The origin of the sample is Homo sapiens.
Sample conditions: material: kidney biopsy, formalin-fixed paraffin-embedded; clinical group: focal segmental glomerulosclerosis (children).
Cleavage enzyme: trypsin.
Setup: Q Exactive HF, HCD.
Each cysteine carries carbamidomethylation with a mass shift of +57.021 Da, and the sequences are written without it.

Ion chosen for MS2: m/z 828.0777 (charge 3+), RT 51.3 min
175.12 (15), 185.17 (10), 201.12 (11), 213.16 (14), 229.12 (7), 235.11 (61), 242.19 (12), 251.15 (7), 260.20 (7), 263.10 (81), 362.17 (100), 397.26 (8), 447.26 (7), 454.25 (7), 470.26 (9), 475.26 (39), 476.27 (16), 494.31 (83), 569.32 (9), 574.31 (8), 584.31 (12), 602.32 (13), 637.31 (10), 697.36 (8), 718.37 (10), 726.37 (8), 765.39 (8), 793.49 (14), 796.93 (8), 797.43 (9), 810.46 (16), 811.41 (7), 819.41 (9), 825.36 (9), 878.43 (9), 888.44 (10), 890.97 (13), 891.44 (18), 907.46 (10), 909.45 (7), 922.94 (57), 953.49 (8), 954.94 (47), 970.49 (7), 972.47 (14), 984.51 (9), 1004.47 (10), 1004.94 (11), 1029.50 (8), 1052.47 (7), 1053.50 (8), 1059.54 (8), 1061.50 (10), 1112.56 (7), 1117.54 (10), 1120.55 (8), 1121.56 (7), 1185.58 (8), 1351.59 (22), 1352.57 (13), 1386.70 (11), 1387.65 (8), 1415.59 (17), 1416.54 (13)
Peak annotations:
y2 260.20
y3 397.26
y4 494.31
y6 793.49
y15 2+ 954.94
y16 2+ 1004.47
b2 263.10
b3 362.17
b4 475.26
b5 574.31
y15-CH4SO 2+ 922.94
y16-CH4SO 2+ 972.47
a2 235.11
a4 447.26
internal VL-CO 185.17
internal VL 213.16
internal HL 251.15
Interpretation: DFVLVPQM[+15.9949]SQHM[+15.9949]EDWIPHLK [90%]
Precursor error: +11.7 ppm | Explained intensity: 54% | Cleavages seen: 8 of 19 | Source protein: Bifunctional epoxide hydrolase 2 (EPHX2, P34913) | Protein's organism: Homo sapiens | Stretches of unproven order: D1-F2, P6-D14, W15-I16, L19-K20